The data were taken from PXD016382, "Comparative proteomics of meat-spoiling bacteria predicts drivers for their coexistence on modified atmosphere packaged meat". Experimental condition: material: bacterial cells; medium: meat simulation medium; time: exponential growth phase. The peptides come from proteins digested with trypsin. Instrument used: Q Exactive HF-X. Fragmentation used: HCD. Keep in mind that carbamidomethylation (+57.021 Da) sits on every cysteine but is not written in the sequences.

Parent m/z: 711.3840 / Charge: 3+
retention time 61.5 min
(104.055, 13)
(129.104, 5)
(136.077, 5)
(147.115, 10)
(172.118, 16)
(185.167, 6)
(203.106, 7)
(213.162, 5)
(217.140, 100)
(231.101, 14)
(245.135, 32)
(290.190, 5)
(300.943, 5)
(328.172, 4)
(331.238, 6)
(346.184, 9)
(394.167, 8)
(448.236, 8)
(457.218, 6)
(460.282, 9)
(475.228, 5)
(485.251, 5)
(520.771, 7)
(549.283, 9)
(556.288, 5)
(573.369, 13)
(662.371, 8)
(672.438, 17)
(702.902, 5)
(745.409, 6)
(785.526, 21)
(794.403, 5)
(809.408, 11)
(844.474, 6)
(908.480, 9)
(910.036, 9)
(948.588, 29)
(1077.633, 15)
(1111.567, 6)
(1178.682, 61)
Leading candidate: GGAPLKENMAAALVM[+15.9949]LTSWR
Est. probability: 0.90
Could also be: none in contention
Elemental formula: C93H154N26O27S2; Bond coverage: 8 of 19; Protein match: Class I SAM-dependent RNA methyltransferase (RAK27_17705, A0AAW9JYW0); Species: Carnobacterium maltaromaticum; Measured neutral mass: 2131.130 Da; Order not shown by the fragments: G1-A10, S18-R20
Interpreted peaks:
- imm M, 104.055
- y3, 448.236
- b10²⁺, 485.251
- b11²⁺, 520.771
- y4, 549.283
- b12²⁺, 556.288
- y5, 662.371
- y6-CH4SO, 745.409
- y6, 809.408
- y7-CH4SO, 844.474
- y7, 908.480
- b12, 1111.567
Likely interfering peptide: MITEYLVLEAIK [z=2] - y1 147.115, b2 245.135, y3 331.238, b3 346.184, y4 460.282, b4 475.228, y5 573.369, y6 672.438, y7 785.526, y8 948.588, y9 1077.633, y10 1178.682